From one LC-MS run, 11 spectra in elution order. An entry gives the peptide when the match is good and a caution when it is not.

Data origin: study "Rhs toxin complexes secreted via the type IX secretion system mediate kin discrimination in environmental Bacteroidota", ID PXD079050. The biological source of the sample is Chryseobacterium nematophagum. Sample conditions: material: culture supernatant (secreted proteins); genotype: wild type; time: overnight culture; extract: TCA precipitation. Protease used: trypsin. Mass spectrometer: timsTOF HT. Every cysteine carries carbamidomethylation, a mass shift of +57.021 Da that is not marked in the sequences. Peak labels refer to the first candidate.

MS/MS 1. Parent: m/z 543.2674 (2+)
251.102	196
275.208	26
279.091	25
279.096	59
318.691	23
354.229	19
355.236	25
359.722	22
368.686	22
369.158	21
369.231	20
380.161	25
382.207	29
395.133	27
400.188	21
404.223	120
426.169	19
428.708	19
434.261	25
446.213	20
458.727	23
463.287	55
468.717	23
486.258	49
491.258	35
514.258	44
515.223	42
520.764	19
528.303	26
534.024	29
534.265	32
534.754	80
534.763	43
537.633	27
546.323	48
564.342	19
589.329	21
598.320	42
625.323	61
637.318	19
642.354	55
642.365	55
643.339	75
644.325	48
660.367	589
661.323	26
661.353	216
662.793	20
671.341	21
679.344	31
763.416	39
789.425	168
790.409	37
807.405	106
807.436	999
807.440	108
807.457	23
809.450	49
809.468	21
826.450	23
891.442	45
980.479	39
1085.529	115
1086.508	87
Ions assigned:
251.102 a2
275.208 y2
279.096 b2
404.223 y7^2
426.169 b3
463.287 y4
534.265 parent-H2O^2
534.754 parent-NH3^2
546.323 y5
642.354 y6-H2O
643.339 y6-NH3
660.367 y6
789.425 y7-H2O
790.409 y7-NH3
807.436 y7
1085.529 parent
Peptide call: DYFNT[-18.0106]STKK 85%
Source protein: 1-phosphatidylinositol phosphodiesterase (D1632_04085, A0A3M7LGE2); Protein positions: 299-307

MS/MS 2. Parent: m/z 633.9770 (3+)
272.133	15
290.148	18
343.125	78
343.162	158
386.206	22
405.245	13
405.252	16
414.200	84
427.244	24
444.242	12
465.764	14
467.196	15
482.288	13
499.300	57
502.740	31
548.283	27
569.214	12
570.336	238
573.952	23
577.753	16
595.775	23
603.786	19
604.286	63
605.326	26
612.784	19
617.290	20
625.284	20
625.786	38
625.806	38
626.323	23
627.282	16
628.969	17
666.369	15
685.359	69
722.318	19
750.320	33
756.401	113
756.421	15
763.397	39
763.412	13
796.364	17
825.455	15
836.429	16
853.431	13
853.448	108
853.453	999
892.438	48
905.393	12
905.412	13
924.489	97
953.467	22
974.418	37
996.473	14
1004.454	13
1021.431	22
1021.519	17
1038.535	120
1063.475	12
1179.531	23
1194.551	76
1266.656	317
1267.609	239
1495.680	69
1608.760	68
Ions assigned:
405.252 b3
603.786 b10-H2O^2
605.326 y5
612.784 b10^2
763.397 y7
796.364 y14-NH3^2
892.438 y8
1004.454 y9-NH3
1495.680 y13
1608.760 y14
Peptide call: YKISLNCEESASNKQ[+0.9840]K 45%; alternatively YKISLNCEESASN[+0.9840]KQK 30%

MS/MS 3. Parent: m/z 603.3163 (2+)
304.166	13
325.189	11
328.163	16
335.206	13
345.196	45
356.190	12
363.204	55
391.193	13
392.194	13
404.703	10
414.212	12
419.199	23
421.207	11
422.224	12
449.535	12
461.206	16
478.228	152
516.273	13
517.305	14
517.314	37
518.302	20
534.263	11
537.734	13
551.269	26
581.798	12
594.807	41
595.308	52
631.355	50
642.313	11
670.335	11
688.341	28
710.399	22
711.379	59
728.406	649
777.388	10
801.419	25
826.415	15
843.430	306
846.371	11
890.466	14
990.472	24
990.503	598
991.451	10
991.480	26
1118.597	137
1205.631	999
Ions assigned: no assignments
Peptide call: unidentified

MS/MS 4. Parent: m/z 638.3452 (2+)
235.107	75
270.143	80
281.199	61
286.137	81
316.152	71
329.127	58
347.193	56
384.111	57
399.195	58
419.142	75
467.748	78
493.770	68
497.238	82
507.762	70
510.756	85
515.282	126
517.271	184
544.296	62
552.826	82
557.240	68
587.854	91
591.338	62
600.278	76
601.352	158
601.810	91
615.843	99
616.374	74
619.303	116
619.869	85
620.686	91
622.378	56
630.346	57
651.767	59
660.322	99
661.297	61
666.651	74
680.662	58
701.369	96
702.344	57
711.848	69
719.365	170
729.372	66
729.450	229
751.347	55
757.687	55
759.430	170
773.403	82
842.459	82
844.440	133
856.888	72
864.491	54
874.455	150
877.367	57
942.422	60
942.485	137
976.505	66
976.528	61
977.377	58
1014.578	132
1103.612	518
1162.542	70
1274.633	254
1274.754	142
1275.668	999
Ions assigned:
316.152 y3-NH3
419.142 b4
544.296 y10^2
616.374 y6
660.322 b6
729.450 y7
773.403 b7
844.440 b8
Peptide call: TSDN[+0.9840]KIIAVDAK 75%

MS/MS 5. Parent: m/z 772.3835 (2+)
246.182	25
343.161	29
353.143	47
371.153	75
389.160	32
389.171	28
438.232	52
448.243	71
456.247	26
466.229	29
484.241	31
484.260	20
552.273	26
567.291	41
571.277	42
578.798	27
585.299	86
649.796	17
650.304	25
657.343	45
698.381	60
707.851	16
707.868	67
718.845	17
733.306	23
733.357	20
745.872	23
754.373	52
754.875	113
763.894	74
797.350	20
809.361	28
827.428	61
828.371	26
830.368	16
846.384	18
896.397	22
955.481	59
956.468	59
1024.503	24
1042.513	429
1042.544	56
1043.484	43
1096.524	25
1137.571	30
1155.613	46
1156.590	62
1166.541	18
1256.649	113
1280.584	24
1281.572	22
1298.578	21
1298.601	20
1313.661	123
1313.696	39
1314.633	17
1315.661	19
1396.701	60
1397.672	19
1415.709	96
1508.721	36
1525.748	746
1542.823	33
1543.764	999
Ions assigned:
246.182 y2
371.153 b4-H2O
389.171 b4
448.243 y4
484.241 b5-H2O
567.291 y5-H2O
571.277 b6-H2O
585.299 y5
649.796 b12^2
650.304 b12^2 iso1
657.343 y12^2
698.381 y6
707.868 y13^2
827.428 y7
828.371 b8-H2O
846.384 b8
955.481 y8
1024.503 y9-H2O
1042.513 y9
1096.524 b10
1137.571 y10-H2O
1155.613 y10
1166.541 b11-NH3
1256.649 y11
1280.584 b12-H2O
1281.572 b12-NH3
1298.578 b12
1313.661 y12
1396.701 y13-H2O
1397.672 b13
1543.764 parent
Peptide call: Q[+0.9840]TGTISQQ[+0.9840]LHSDVK 95%
Source protein: Lipoprotein (D1632_13195, A0A3M7L8L6); Protein positions: 308-321

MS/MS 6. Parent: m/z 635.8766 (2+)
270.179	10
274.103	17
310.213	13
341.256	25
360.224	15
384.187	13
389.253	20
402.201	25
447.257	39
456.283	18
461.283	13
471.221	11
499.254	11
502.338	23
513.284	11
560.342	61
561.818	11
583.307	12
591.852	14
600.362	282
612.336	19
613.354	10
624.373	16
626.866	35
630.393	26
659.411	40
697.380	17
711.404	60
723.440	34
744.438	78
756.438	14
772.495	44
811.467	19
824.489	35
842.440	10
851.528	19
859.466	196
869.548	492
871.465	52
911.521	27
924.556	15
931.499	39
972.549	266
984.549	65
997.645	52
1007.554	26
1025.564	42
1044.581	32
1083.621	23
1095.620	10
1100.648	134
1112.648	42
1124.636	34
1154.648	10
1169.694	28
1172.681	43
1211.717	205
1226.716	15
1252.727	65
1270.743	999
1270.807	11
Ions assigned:
274.103 b3
310.213 int PLV
360.224 y3
384.187 b4-H2O
402.201 b4
447.257 y4
499.254 b5
513.284 b10^2
560.342 y5
612.336 b6
624.373 int PLVLSN
626.866 parent-H2O^2
659.411 y6
711.404 b7
772.495 y7
824.489 b8
851.528 y8-H2O
869.548 y8
911.521 b9
997.645 y9
1007.554 b10-H2O
1025.564 b10
1124.636 b11
1169.694 y11
1270.743 parent
Peptide call: TGDKPLVLSNVK 99%

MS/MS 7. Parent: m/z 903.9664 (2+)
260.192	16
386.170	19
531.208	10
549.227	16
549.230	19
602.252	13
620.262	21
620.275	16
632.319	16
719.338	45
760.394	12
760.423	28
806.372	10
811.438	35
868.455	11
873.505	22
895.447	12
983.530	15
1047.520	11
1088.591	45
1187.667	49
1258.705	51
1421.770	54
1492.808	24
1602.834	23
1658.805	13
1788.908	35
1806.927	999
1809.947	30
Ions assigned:
260.192 y2
386.170 b4
549.230 b5
602.252 b6-H2O
620.262 b6
632.319 y5
719.338 b7
760.423 y6
806.372 b8
868.455 y15^2
873.505 y7
895.447 parent-NH3^2
1047.520 b10
1088.591 y9
1187.667 y10
1258.705 y11
1421.770 y12
1492.808 y13
1602.834 y14-H2O
1806.927 parent
Peptide call: ADQAYAVSQLKQ[+0.9840]ENIK 55%; alternatively ADQAYAVSQLKQEN[+0.9840]IK 45%
Source protein: Teneurin-like YD-shell domain-containing protein (D1632_10710, A0A3M7LBY0); Protein positions: 196-211

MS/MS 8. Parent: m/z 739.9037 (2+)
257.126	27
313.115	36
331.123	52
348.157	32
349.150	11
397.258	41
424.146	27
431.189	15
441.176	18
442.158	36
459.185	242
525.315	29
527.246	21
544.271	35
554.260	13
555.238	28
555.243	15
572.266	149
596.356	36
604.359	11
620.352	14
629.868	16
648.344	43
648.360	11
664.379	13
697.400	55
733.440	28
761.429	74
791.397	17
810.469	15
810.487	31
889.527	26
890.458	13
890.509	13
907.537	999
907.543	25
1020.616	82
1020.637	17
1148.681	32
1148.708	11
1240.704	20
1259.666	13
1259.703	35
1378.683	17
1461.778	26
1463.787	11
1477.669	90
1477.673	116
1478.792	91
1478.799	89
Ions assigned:
257.126 int QQ
313.115 b3-H2O
331.123 b3
397.258 y3
431.189 a4
441.176 b4-H2O
442.158 b4-NH3
459.185 b4
525.315 y4
544.271 a5
554.260 b5-H2O
555.243 b5-NH3
572.266 b5
596.356 y5
629.868 y11-H2O^2
648.344 int PLTAQH
697.400 y6
810.487 y7
889.527 y8-H2O
890.509 y8-NH3
907.537 y8
1020.616 y9
1148.681 y10
1259.703 y11-NH3
1478.799 parent
Peptide call: SDQQIPLTAQHLK 99%

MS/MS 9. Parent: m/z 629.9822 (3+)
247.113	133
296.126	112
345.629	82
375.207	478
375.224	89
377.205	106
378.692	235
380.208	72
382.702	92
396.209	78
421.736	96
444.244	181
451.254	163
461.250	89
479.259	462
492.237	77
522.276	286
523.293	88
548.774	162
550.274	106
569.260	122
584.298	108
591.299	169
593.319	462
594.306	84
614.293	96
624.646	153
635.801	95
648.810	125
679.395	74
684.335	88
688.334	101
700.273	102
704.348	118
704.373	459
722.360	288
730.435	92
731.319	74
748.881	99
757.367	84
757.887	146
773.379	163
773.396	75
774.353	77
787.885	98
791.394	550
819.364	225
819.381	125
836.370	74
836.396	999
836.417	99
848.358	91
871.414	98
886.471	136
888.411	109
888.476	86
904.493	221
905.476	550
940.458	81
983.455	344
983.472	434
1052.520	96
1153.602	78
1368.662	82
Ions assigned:
375.207 y3
396.209 b7^2
461.250 b4-H2O
479.259 b4
492.237 y8^2
522.276 y4
548.774 y9^2
593.319 y5
704.348 y6-H2O
704.373 b6
722.360 y6
773.396 b7-H2O
791.394 b7
819.364 y7-NH3
836.396 y7
886.471 b8-H2O
904.493 b8
983.472 y8
Peptide call: EHIVPQSLFNEAFPMK picked at isotope +1 90%

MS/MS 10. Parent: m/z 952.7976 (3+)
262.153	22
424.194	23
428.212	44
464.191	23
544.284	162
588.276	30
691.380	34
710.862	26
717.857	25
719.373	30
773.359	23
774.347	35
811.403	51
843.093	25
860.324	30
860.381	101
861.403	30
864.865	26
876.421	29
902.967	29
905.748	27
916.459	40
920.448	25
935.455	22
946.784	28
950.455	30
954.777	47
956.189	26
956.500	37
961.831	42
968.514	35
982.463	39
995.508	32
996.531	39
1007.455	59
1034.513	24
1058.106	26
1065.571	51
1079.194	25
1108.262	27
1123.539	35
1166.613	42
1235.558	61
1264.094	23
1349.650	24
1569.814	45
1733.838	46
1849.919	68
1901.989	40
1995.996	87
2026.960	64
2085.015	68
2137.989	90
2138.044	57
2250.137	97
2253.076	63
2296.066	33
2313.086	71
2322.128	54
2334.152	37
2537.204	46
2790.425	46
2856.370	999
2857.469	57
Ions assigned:
262.153 y2
544.284 y5
588.276 b6-H2O
691.380 a7
719.373 b7
773.359 y7
811.403 b15^2
860.381 y8
861.403 y15^2
916.459 b17-H2O^2
946.784 parent-H2O^3
1007.455 y9
1235.558 y11
1733.838 b16-NH3
1849.919 b17
2137.989 y19
2296.066 b21-NH3
2313.086 b21
2322.128 y21
2537.204 y23
2856.370 parent
Peptide call: VGYNTAIN[+0.9840]GPFNKMIEVFSNDPANSR 55%; alternatively VGYNTAINGPFN[+0.9840]KMIEVFSNDPANSR 15%

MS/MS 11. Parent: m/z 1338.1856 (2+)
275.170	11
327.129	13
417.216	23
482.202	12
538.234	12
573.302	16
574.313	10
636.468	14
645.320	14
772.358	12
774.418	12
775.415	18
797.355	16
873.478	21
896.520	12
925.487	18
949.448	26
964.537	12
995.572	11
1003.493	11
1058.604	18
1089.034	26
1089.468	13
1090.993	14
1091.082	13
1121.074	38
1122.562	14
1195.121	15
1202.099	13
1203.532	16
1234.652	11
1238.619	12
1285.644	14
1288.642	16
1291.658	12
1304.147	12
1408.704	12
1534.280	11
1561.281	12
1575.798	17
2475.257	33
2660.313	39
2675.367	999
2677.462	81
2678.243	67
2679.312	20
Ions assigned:
275.170 y3
417.216 b4-H2O
774.418 b7
873.478 b8
949.448 y9
1121.074 y21^2
2475.257 y23
2675.367 parent
Peptide call: LSSFPQ[+0.9840]IVDNIGLVELDCLNATGAK 65%; alternatively LSSFPQIVDN[+0.9840]IGLVELDCLNATGAK 5%